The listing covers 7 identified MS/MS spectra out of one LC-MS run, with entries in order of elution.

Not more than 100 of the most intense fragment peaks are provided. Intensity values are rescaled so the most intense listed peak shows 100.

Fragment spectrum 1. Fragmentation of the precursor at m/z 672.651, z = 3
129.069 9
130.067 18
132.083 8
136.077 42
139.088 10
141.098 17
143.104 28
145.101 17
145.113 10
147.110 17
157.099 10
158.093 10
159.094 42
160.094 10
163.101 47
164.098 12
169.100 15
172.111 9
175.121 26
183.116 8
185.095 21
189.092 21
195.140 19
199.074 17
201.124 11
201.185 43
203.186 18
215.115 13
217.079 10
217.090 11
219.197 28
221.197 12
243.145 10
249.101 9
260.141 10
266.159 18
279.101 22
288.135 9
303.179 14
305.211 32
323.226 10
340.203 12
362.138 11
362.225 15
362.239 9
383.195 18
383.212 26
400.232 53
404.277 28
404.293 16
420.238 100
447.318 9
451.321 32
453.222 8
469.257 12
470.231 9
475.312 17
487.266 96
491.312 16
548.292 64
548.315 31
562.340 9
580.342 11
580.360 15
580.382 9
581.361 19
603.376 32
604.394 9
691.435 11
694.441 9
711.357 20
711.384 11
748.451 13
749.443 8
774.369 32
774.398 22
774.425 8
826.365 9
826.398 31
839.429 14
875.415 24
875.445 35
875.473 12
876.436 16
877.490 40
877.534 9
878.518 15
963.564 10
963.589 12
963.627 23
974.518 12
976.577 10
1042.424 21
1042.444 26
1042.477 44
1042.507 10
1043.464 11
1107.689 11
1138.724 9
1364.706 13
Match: [iTRAQ8plex]-N[Deamidated]QYDTDVTTWSPAGR
Conf.: 98%
Elemental formula: C80[13C]7H130N23[15N]O31
Calculated monoisotopic mass: 2014.9539 Da
Order not fixed by the main ion series: T5-D6, T9-W10, A13-G14
Fragment matches:
175.121  y1 +R
303.179  y3 +AG
400.232  y4 +P
487.266  y5 +S
774.398  y7 +TW
875.445  y8 +T
974.518  y9 +V
420.238  b1 +[iTRAQ8plex]-N[Deamidated]
548.292  b2 +Q
711.357  b3 +Y
826.398  b4 +D
1042.477  b6 +TD
158.093  y1-NH3
215.115  y2-NH3
383.212  y4-NH3
469.257  y5-H2O
470.231  y5-NH3
136.077  immonium Y
159.094  immonium W

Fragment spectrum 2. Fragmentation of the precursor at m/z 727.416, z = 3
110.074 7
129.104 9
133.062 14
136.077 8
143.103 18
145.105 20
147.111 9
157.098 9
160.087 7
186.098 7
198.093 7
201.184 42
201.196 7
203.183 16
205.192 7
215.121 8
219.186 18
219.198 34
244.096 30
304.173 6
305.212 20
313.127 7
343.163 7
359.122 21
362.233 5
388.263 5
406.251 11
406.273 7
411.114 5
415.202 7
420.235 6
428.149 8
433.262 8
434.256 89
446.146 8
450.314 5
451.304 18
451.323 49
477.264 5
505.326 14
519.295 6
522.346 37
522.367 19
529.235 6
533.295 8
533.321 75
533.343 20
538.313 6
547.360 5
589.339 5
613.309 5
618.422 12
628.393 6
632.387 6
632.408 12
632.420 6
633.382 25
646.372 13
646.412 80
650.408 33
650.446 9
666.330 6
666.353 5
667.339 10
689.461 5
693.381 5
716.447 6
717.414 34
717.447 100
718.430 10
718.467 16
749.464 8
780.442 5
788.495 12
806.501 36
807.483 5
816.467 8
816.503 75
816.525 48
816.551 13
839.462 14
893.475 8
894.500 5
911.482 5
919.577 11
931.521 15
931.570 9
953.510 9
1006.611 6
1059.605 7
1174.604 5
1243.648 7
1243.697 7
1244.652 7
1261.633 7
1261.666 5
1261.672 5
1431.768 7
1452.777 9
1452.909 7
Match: [iTRAQ8plex]-EVIAVN[Deamidated]QDSLGVQAK[iTRAQ8plex]
Conf.: 95%
Elemental formula: C81[13C]14H162N24[15N]2O31
Calculated monoisotopic mass: 2179.2310 Da
Order not fixed by the main ion series: N6-Q7
Fragment matches:
451.323  y1 +K[iTRAQ8plex]
522.346  y2 +A
650.408  y3 +Q
806.501  y5 +GV
919.577  y6 +L
1006.611  y7 +S
434.256  b1 +[iTRAQ8plex]-E
533.321  b2 +V
646.412  b3 +I
717.447  b4 +A
816.503  b5 +V
1059.605  b7 +N[Deamidated]Q
1174.604  b8 +D
1261.666  b9 +S
1431.768  b11 +LG
633.382  y3-NH3
628.393  b3-H2O
1243.648  b9-H2O
1244.652  b9-NH3
505.326  a2
618.422  a3
157.098  int. GV
359.122  int. N[Deamidated]QD
305.212  tag ion

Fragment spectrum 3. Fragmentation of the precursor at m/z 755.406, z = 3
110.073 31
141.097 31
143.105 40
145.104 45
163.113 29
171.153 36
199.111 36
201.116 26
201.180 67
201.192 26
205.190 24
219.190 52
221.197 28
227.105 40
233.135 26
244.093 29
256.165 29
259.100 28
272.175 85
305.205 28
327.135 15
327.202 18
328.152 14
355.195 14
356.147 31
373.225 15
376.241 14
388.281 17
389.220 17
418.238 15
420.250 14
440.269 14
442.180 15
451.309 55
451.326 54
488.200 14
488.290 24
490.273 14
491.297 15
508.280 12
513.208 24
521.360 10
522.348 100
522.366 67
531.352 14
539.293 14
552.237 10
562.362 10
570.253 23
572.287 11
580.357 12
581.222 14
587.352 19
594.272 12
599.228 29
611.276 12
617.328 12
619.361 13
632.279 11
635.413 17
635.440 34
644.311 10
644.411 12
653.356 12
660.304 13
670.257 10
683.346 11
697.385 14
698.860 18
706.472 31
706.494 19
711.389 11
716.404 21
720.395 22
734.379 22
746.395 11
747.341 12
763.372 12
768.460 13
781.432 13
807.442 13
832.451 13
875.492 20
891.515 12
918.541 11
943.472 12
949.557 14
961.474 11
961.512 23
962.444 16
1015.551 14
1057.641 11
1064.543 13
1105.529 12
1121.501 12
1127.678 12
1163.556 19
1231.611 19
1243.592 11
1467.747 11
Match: VVGAFLESGTPEENQAIAK[iTRAQ8plex]
Conf.: 99%
Elemental formula: C93[13C]7H162N25[15N]O33
Calculated monoisotopic mass: 2263.2003 Da
Order not fixed by the main ion series: V1-G3, F5-L6, S8-T10, P11-Q15
Fragment matches:
451.326  y1 +K[iTRAQ8plex]
522.348  y2 +A
635.440  y3 +I
706.472  y4 +A
256.165  b3 +VVG
327.202  b4 +A
587.352  b6 +FL
716.404  b7 +E
961.512  b10 +SGT
943.472  b10-H2O

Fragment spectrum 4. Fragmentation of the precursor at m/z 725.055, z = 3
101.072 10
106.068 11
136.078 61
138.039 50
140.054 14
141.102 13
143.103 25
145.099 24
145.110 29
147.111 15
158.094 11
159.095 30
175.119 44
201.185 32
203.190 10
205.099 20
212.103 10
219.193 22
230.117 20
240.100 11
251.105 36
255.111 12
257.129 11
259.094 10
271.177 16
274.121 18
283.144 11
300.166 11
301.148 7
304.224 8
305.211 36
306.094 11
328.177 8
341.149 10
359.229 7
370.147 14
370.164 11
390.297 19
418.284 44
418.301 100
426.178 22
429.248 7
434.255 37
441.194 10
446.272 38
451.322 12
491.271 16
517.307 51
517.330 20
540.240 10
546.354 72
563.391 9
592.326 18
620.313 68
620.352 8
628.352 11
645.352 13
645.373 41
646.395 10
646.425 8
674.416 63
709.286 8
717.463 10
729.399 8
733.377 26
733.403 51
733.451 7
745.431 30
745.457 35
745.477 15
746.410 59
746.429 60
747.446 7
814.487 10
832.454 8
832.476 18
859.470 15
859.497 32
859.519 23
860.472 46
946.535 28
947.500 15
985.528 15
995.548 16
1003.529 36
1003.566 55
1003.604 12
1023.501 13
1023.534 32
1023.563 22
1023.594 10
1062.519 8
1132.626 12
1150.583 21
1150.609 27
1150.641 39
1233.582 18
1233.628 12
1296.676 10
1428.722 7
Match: [iTRAQ8plex]-IQQAN[Deamidated]YFGSLTQASAIR
Conf.: 98%
Elemental formula: C89[13C]7H153N26[15N]O30
Calculated monoisotopic mass: 2172.1482 Da
Order not fixed by the main ion series: S14-I16
Fragment matches:
175.119  y1 +R
446.272  y4 +SAI
517.307  y5 +A
645.373  y6 +Q
746.410  y7 +T
859.497  y8 +L
946.535  y9 +S
1003.566  y10 +G
1150.609  y11 +F
1428.722  y13 +N[Deamidated]Y
418.301  b1 +[iTRAQ8plex]-I
546.354  b2 +Q
674.416  b3 +Q
745.457  b4 +A
860.472  b5 +N[Deamidated]
1023.534  b6 +Y
158.094  y1-NH3
271.177  y2-NH3
429.248  y4-NH3
628.352  y6-NH3
729.399  y7-NH3
985.528  y10-H2O
1132.626  y11-H2O
1296.676  b9-H2O
390.297  a1
646.425  a3
995.548  a6
301.148  int. TQA
101.072  immonium Q
136.078  immonium Y
305.211  tag ion

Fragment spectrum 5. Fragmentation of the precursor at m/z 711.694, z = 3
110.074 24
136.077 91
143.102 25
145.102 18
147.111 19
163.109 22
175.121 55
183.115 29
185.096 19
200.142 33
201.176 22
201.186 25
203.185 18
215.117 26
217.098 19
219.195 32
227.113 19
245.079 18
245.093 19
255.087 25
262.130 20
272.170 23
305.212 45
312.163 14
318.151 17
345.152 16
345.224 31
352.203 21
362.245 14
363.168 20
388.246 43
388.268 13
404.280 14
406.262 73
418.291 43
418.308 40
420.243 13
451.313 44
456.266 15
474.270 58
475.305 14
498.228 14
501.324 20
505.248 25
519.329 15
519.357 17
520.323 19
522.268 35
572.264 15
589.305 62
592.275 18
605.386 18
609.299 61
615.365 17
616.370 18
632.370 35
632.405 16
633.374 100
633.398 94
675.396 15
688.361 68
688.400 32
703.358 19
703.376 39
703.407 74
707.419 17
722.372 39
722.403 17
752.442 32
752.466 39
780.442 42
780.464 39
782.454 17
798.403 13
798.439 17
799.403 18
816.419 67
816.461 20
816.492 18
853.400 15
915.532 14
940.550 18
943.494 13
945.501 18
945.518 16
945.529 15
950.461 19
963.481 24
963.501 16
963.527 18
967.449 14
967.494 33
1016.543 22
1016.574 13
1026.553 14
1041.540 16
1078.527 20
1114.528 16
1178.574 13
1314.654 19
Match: [iTRAQ8plex]-TPEAIEAFNMLSPSYR with an M+3 precursor
Conf.: 98%
Elemental formula: C88[13C]7H148N23[15N]O29S
Calculated monoisotopic mass: 2129.0770 Da
Order not fixed by the main ion series: P2-I5, N9-M10, P13-Y15
Fragment matches:
175.121  y1 +R
522.268  y4 +PSY
609.299  y5 +S
722.372  y6 +L
967.449  y8 +NM
1114.528  y9 +F
406.262  b1 +[iTRAQ8plex]-T
816.492  b5
945.518  b6 +E
1016.543  b7 +A
505.248  y4-NH3
592.275  y5-NH3
136.077  immonium Y
305.212  tag ion

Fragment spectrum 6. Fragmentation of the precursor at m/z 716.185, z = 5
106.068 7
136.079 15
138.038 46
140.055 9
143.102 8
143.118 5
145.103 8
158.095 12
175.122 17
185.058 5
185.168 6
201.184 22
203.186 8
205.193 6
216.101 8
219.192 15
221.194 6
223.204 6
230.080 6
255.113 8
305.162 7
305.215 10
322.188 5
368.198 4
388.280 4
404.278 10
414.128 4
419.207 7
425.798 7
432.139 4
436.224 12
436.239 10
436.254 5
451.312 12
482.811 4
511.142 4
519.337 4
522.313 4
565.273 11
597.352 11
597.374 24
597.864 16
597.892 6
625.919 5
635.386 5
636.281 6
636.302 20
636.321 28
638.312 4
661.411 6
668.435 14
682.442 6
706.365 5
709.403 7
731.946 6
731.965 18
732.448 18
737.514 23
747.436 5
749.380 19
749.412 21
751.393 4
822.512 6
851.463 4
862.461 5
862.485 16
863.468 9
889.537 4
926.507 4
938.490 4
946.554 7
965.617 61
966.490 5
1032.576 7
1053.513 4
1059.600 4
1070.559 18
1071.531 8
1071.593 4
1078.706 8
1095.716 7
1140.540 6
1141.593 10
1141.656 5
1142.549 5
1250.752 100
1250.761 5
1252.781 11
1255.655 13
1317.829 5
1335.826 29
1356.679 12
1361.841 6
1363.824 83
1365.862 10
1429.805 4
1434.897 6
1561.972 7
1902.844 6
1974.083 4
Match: [iTRAQ8plex]-K[iTRAQ8plex]LDLDGLVVIGGDDSNTNAC[Carbamidomethyl]LLAEYFR
Conf.: 99%
Elemental formula: C143[13C]14H254N40[15N]2O50S
Calculated monoisotopic mass: 3575.8755 Da
Order not fixed by the main ion series: G11-N18, C20-Y25
Fragment matches:
175.122  y1 +R
322.188  y2 +F
1071.531  y8
1142.549  y9 +A
1902.844  y17
737.514  b1 +[iTRAQ8plex]-K[iTRAQ8plex]
425.798  b2++ +L
965.617  b3 +D
1078.706  b4 +L
597.374  b5++ +D
1250.761  b6 +G
1363.824  b7 +L
731.965  b8++ +V
1561.972  b9 +V
158.095  y1-NH3
305.162  y2-NH3
1053.513  y8-H2O
230.080  int. GGD
432.139  int. DDSN
305.215  tag ion

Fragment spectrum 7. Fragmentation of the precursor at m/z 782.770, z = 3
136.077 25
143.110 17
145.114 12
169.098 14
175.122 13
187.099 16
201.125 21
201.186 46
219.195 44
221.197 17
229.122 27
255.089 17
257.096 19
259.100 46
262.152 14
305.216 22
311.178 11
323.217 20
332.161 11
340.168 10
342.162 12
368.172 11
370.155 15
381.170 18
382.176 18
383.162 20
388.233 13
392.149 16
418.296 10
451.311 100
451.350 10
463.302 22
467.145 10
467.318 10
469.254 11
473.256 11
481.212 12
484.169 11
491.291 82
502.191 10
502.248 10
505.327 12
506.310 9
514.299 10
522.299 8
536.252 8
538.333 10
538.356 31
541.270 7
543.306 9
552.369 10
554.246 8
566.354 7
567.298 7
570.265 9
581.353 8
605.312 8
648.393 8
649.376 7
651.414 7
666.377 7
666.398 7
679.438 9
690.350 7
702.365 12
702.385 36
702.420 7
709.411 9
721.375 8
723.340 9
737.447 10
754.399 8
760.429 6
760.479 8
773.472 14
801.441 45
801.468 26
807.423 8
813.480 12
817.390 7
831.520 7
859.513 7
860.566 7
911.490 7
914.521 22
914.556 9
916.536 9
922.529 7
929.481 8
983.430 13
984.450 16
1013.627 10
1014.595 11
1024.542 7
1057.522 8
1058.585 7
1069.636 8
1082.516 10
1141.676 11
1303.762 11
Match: [iTRAQ8plex]-WPNVIVQFEDFQSK[iTRAQ8plex] with an M+1 precursor
Conf.: 98%
Elemental formula: C96[13C]14H165N25[15N]2O29
Calculated monoisotopic mass: 2344.2677 Da
Order not fixed by the main ion series: P2-N3, F8-D10
Fragment matches:
451.311  y1 +K[iTRAQ8plex]
538.356  y2 +S
666.398  y3 +Q
813.480  y4 +F
491.291  b1 +[iTRAQ8plex]-W
702.385  b3 +PN
801.468  b4 +V
914.556  b5 +I
1013.627  b6 +V
1141.676  b7 +Q
648.393  y3-H2O
649.376  y3-NH3
911.490  y5-NH3
463.302  a1
392.149  int. FED
305.216  tag ion

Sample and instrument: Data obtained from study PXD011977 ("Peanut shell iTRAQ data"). This one is from Arachis hypogaea. Proteomic identification and quantitation of peanut shells under different treatment conditions. Samples were iTRAQ-labelled, pooled into two multiplexed sets, and each set was separated into high-pH reversed-phase fractions analysed by LC-MS/MS. Conditions of this sample: run type: fraction series; material: shell; extract: high-pH reversed-phase peptide fraction; itraq channels: mixed treatment conditions. The digest was prepared with trypsin. Acquisition was done on TripleTOF 5600.